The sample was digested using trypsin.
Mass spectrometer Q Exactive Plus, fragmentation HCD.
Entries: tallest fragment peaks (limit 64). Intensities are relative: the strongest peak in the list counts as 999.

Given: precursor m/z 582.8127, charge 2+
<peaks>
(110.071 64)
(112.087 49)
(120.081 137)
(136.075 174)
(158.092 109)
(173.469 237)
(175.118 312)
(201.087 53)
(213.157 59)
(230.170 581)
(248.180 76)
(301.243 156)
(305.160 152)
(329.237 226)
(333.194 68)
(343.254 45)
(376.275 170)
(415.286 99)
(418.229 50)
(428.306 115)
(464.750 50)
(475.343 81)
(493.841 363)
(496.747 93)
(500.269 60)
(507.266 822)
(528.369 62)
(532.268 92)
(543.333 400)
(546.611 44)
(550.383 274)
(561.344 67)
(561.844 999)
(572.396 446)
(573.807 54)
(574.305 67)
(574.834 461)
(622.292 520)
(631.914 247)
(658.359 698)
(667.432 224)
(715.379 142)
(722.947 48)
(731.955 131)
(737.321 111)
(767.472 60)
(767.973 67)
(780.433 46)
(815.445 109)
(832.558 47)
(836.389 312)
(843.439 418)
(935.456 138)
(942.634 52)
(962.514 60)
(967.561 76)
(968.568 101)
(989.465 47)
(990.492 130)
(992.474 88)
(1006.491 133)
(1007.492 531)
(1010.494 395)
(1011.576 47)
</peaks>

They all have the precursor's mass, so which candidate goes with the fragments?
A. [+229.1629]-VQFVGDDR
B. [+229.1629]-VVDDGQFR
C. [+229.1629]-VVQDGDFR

B
A count of matched b and y ions gives 4 for A, 11 for B and 7 for C.

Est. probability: 99%
Marked peaks:
  112.087 imm R-NH3
  120.081 imm F
  158.092 y1-NH3
  175.118 y1
  230.170 intact tag
  301.243 a1
  305.160 y2-NH3
  329.237 b1
  428.306 b2
  507.266 y4
  543.333 b3
  573.807 prec-H2O(2+)
  574.305 prec-NH3(2+)
  622.292 y5
  658.359 b4
  715.379 b5
  737.321 y6
  815.445 a6
  836.389 y7
  843.439 b6